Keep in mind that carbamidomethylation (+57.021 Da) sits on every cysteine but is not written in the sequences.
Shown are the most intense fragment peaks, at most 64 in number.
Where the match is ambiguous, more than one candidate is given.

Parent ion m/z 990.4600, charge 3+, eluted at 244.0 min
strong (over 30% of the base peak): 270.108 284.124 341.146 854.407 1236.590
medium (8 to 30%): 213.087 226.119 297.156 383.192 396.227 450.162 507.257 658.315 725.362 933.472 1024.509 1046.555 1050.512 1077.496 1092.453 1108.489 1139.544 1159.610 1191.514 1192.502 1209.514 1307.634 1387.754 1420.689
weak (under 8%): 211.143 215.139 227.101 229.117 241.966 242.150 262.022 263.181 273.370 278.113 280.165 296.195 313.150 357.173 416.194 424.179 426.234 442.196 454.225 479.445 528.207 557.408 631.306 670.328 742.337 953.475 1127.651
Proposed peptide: YNGDPADDFLTPDGALAPDAVEFASSWK
Certainty: very likely
Modifications: none
Molecular formula: C134H189N31O46
Bonds covered: 11 of 27
Order not shown by the fragments: Y1-N2, G3-D4, P5-T11, P12-L16, F23-A24, S25-K28
Identified fragments:
242.150,internal-GAL
270.108,internal-GDP
278.113,b2
284.124,internal-DPA
341.146,internal-GDPA
383.192,internal-PDAV
450.162,b4
507.257,y4
725.362,y6
854.407,y7
953.475,y8
1024.509,y9
1139.544,y10
1191.514,b11-H2O
1209.514,b11
1236.590,y11
1307.634,y12
Probable second peptide in the scan: VVPQAVLDLLTWQELEK (2+), giving b3 296.195, y7 933.472, y8 1046.555, y11 1387.754

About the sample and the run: Sample from Homo sapiens. Spectra were acquired by HCD fragmentation.